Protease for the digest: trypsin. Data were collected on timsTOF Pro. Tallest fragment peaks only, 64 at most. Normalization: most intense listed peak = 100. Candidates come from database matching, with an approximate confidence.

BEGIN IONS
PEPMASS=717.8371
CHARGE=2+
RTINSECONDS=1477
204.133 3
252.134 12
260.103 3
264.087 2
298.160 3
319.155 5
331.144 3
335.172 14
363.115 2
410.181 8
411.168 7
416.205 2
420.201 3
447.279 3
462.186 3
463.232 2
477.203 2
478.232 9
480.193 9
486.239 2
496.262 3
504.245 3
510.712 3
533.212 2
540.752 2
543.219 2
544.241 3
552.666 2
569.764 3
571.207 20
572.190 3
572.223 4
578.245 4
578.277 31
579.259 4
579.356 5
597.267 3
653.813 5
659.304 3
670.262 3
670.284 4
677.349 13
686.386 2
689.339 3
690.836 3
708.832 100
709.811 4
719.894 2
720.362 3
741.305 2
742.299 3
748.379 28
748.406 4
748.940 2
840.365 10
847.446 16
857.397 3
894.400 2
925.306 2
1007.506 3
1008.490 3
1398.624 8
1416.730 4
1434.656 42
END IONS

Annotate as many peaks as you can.
204.133 y2
319.155 y3
420.201 y4
578.277 y6
677.349 y7
748.379 y8
847.446 y9
504.245 y10²⁺
569.764 y11²⁺
653.813 y13²⁺
857.397 b8
410.181 b4-H2O
411.168 b4-NH3
571.207 b5-NH3
670.262 b6-NH3
741.305 b7-NH3
840.365 b8-NH3
708.832 prec-H2O²⁺
1434.656 prec
260.103 int C[Carbamidomethyl]V
331.144 int C[Carbamidomethyl]VA
363.115 int AMC[Carbamidomethyl]

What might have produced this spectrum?
QPAMC[Carbamidomethyl]VAVTGTN[Deamidated]GK
Posterior probability: 98%